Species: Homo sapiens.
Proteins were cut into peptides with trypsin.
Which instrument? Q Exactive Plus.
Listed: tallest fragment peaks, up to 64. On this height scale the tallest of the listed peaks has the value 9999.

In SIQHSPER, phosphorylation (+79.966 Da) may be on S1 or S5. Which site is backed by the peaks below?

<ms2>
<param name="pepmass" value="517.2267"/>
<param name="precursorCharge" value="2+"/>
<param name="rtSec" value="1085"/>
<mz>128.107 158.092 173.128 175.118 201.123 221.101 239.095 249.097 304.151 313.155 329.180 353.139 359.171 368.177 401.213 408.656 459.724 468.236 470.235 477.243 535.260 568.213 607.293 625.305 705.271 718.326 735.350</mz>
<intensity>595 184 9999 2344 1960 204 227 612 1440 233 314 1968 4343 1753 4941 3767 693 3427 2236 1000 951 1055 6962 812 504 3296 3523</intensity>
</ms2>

SIQHS[Phospho]PER, modified at S5. The ion evidence from b(2) at 201.123, y(5)(2+) at 353.139 and y(4) at 568.213 matches a modified S5 and not a modification on S1.

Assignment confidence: very high
Assignments: 175.118 is y(1) | 401.213 is y(3) | 568.213 is y(4) | 705.271 is y(5) | 353.139 is y(5)(2+) | 201.123 is b(2) | 329.180 is b(3) | 158.092 is y(1)-NH3 | 470.235 is y(4)-H3PO4 | 607.293 is y(5)-H3PO4 | 304.151 is y(5)-H3PO4(2+) | 735.350 is y(6)-H3PO4 | 368.177 is y(6)-H3PO4(2+) | 408.656 is y(6)-NH3(2+) | 535.260 is b(5)-H3PO4 | 173.128 is a(2) | 468.236 is precursor-H3PO4(2+)